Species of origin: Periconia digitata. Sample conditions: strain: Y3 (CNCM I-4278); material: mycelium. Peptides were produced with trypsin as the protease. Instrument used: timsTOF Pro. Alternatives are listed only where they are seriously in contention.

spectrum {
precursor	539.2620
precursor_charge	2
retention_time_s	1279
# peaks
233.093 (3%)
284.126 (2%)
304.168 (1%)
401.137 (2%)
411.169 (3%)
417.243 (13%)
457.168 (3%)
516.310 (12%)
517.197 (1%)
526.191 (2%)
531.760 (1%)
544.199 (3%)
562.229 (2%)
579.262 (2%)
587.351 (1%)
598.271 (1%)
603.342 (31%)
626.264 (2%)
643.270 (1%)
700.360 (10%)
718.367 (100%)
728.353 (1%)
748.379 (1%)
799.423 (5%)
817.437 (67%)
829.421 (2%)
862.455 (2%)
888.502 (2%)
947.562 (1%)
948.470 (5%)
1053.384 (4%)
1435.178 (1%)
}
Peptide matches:
1. EMVDSVIER 99%
PTMs: none | Molecular formula: C44H76N12O17S | Calculated monoisotopic mass: 1076.5172 Da | Backbone bonds with an ion: 6 of 8 | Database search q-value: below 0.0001 | From protein: Tubulin alpha chain (PDIGIT_LOCUS4591, A0A9W4UB85) | Position in protein: 114-122 | Taxon: Periconia digitata | Precursor neutral mass: 1076.509 Da | Residues whose order the peaks leave open: I7-R9
Assigned peaks:
233.093: a2
417.243: y3
457.168: b4-H2O
516.310: y4
544.199: b5-H2O
603.342: y5
643.270: b6-H2O
700.360: y6-H2O
718.367: y6
799.423: y7-H2O
817.437: y7
948.470: y8